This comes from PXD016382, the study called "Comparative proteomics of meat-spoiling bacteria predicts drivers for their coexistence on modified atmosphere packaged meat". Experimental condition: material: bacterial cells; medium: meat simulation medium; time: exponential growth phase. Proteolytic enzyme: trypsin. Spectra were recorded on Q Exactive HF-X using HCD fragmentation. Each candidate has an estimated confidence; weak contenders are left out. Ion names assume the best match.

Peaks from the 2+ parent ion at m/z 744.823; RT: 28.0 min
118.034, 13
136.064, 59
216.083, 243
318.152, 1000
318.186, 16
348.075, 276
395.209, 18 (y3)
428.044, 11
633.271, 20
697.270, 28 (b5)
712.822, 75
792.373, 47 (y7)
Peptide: M(ox)RYDDPQGDYGR
Reliability: low, 60%
Not ruled out: other (low, 40%)